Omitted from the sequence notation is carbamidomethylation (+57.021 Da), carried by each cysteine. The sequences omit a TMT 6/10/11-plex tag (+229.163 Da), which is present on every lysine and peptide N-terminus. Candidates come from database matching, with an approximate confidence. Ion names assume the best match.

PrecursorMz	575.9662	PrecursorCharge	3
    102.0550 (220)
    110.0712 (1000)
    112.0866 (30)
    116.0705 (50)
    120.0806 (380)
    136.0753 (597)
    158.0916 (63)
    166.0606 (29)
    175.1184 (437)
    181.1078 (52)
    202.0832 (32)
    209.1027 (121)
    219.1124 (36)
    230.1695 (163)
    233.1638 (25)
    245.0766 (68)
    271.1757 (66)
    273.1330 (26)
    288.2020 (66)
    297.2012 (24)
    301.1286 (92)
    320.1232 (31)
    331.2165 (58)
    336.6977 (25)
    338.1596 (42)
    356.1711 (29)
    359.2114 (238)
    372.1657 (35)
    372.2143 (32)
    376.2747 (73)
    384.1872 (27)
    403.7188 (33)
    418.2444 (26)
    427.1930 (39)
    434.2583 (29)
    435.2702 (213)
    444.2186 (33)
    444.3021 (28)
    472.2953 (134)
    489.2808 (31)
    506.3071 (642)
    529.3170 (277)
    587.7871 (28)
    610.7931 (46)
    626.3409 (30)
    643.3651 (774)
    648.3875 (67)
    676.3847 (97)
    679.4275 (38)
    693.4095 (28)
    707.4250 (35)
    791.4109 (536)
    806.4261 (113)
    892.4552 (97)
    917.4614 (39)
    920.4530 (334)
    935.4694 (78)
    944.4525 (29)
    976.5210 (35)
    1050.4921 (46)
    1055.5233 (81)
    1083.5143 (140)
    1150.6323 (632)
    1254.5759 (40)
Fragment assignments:
175.1184,y_1
288.2020,y_2
435.2702,y_3
506.3071,y_4
643.3651,y_5
806.4261,y_6
403.7188,y_6^2
935.4694,y_7
1050.4921,y_8
1254.5759,y_10
359.2114,b_1
472.2953,b_2
529.3170,b_3
676.3847,b_4
791.4109,b_5
920.4530,b_6
1083.5143,b_7
610.7931,b_8^2
158.0916,y_1-NH3
271.1757,y_2-NH3
418.2444,y_3-NH3
489.2808,y_4-NH3
626.3409,y_5-NH3
917.4614,y_7-H2O
331.2165,a_1
444.3021,a_2
648.3875,a_4
892.4552,a_6
1055.5233,a_7
181.1078,internal-HA-CO
209.1027,internal-HA
219.1124,internal-AF
245.0766,internal-DE
273.1330,internal-YH-CO
301.1286,internal-YH
320.1232,internal-GFD
356.1711,internal-HAF
372.1657,internal-YHA
102.0550,E immonium
110.0712,H immonium
112.0866,R-NH3 immonium
120.0806,F immonium
136.0753,Y immonium
230.1695,cleaved tag
Suggested sequence: EIGFDEYHAFLR, 0.99
Formula: C78[13C]4H117N18[15N]O22
Monoisotopic mass: 1724.8725 Da
Precursor mass error: +2.5 ppm
Explained intensity: 86%
Bond coverage: 11 of 11
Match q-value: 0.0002
From protein: DUF4549 domain-containing protein (NEMVEDRAFT_v1g209013, A7S9W2)
Position in protein: 1143-1154
Residues whose order the peaks leave open: none

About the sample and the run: The sample was obtained from Nematostella vectensis. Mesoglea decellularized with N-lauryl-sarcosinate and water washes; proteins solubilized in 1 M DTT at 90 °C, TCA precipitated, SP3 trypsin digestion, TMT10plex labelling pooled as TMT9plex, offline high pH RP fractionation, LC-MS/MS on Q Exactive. Sample details: material: decellularized mesoglea (extracellular matrix). Digest: trypsin. Source instrument: Q Exactive.